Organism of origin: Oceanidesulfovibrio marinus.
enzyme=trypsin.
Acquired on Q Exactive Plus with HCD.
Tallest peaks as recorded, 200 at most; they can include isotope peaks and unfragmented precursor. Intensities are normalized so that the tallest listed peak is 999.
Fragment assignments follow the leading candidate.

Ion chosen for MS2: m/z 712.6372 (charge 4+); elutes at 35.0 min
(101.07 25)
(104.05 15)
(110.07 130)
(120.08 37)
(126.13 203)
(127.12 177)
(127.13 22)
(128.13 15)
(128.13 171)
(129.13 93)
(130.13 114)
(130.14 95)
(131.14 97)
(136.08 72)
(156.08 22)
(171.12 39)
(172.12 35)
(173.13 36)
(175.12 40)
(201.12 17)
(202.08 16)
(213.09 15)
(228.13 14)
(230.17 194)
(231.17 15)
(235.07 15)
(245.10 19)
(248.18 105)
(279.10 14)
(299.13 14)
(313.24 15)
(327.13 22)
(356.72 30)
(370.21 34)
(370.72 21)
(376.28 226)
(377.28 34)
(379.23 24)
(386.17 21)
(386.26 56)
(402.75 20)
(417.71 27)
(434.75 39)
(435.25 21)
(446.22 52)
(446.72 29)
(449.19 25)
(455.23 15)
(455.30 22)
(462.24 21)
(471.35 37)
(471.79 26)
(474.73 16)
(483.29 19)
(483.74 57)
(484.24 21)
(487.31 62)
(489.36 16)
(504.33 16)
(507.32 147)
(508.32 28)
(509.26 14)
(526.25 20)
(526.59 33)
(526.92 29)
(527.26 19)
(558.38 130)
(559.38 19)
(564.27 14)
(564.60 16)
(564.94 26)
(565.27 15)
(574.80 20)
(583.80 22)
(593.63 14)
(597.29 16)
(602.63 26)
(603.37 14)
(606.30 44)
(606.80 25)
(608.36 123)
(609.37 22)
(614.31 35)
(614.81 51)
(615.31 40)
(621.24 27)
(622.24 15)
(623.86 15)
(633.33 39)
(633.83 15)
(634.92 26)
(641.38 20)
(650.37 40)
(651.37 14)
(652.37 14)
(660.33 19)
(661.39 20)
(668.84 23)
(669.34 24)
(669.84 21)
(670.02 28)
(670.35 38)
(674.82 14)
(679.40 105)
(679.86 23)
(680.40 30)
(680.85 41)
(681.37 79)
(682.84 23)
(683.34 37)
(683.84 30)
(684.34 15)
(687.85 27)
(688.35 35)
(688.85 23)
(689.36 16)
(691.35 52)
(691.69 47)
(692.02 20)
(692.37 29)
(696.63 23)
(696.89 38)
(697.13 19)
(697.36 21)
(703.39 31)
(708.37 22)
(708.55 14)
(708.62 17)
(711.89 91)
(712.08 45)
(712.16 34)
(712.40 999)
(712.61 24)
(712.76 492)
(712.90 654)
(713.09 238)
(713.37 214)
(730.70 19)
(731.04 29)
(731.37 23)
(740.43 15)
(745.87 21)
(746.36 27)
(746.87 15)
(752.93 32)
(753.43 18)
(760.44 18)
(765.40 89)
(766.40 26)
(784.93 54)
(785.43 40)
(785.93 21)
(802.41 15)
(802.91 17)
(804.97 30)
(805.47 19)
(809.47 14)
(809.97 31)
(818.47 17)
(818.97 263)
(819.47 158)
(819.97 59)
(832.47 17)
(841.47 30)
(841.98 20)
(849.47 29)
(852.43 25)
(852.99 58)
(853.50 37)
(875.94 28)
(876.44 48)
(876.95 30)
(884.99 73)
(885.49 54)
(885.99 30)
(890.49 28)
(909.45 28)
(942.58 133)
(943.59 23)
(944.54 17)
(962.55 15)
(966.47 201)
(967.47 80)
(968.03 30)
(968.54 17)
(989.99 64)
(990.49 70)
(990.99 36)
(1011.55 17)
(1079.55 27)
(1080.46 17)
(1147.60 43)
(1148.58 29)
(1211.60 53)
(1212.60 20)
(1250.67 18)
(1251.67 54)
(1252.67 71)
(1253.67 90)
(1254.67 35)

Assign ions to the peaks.
104.05 -> imm(M); 126.13 -> reporter; 127.12 -> reporter; 127.13 -> reporter; 128.13 -> reporter; 128.13 -> reporter; 129.13 -> reporter; 130.13 -> reporter; 130.14 -> reporter; 131.14 -> reporter; 136.08 -> imm(Y); 202.08 -> internal-SGG; 228.13 -> internal-GGL; 230.17 -> cleaved tag; 231.17 -> cleaved tag 13C; 299.13 -> internal-PSN; 376.28 -> y1; 377.28 -> y1 13C; 386.17 -> internal-PSNS; 386.26 -> b2; 487.31 -> b3; 507.32 -> y2; 508.32 -> y2 13C; 558.38 -> internal-SLK(+229.16); 559.38 -> internal-SLK(+229.16) 13C; 597.29 -> y9-H2O++; 606.30 -> y9++; 606.80 -> y9++ 13C; 608.36 -> y3; 609.37 -> y3 13C; 650.37 -> b4; 651.37 -> b4 13C; 661.39 -> y4-H2O; 679.40 -> y4; 680.40 -> y4 13C; 696.63 -> precursor-CH4SO++++; 696.89 -> precursor-CH4SO++++ 13C; 697.13 -> precursor-CH4SO++++ 13C2; 752.93 -> y10-CH4SO++; 753.43 -> y10-CH4SO++ 13C; 765.40 -> b5; 766.40 -> b5 13C; 784.93 -> y10++; 785.43 -> y10++ 13C; 785.93 -> y10++ 13C2; 809.97 -> b12-H2O++; 818.97 -> b12++; 819.47 -> b12++ 13C; 819.97 -> b12++ 13C2; 832.47 -> y11-H2O++; 841.47 -> y11++; 841.98 -> y11++ 13C; 849.47 -> y6-CH4SO; 852.43 -> b6; 852.99 -> y12-CH4SO++; 853.50 -> y12-CH4SO++ 13C; 884.99 -> y12++; 885.49 -> y12++ 13C; 885.99 -> y12++ 13C2; 909.45 -> b7; 966.47 -> b8; 967.47 -> b8 13C; 968.03 -> b15++; 968.54 -> b15++ 13C; 1011.55 -> b16++; 1079.55 -> b9; 1147.60 -> y9-CH4SO; 1148.58 -> b10-H2O; 1211.60 -> y9; 1212.60 -> y9 13C

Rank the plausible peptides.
{"(+229.16)-GVTYDSGGLSLK(+229.16)PSNSM(+15.99)ATMK(+229.16)": "99%"}